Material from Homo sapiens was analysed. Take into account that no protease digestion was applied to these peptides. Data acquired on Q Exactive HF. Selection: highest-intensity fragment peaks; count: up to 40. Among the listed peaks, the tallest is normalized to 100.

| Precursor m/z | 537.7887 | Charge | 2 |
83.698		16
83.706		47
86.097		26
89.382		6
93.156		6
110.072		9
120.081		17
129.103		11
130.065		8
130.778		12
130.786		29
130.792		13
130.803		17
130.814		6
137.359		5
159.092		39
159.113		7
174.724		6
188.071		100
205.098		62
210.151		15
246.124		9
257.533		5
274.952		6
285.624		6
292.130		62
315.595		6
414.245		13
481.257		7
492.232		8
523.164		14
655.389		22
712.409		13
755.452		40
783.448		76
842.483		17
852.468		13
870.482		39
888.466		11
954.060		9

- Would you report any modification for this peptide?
  None.

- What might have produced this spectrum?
  VSARLQGASW (99%)

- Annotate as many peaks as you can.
  - 783.45: b8
- 292.13: y2
- 205.10: y1
- 755.45: a8
- 159.09: imm(W)
- 870.48: b9
- 86.10: imm(L/I)
- 655.39: b6
- 842.48: a9
- 712.41: b7
- 414.25: b4
- 852.47: b9-18
- 888.47: y8
- 159.11: a2

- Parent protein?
  Membrane protein MLC1 (MLC1, Q15049), residues 331 to 340.

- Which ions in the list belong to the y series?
  y1, y2 and y8.

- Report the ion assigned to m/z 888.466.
  Peak m/z 888.466 -> y8: the last 8 residues (ARLQGASW), charge 1+.

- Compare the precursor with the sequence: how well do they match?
  The deviation from the calculated m/z of 537.7882 is +1.0 ppm.